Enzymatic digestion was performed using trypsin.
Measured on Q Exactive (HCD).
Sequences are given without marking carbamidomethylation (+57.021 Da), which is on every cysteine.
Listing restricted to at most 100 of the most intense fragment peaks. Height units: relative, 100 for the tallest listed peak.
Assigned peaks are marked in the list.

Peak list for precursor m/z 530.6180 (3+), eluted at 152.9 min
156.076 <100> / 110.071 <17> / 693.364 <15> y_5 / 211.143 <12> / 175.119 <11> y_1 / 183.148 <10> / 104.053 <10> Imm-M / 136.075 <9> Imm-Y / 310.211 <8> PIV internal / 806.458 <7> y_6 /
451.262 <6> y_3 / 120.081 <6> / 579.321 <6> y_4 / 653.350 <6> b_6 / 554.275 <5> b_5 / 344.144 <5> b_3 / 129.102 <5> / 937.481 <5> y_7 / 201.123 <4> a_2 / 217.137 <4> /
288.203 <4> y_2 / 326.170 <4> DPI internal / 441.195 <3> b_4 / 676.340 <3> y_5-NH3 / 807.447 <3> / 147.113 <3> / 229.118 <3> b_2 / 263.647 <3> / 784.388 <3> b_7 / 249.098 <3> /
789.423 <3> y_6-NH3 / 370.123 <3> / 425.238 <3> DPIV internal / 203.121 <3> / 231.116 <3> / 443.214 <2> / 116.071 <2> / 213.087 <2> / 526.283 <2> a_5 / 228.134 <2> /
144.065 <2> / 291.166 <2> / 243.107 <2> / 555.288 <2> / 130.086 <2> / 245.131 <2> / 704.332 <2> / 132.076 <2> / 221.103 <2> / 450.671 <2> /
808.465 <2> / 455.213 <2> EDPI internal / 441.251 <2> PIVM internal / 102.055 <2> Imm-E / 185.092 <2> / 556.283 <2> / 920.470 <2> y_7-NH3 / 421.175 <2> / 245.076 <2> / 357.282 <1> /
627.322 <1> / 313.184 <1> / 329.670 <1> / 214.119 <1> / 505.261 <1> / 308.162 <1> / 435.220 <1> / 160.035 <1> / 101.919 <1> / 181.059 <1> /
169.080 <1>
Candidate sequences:
- VEDPIVMLNQYLR 99%
Modifications: none
Formula: C71H116N18O21S
Calculated mass: 1588.8283 Da
Bond coverage: 11 of 12
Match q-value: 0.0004
Neutral mass: 1588.832 Da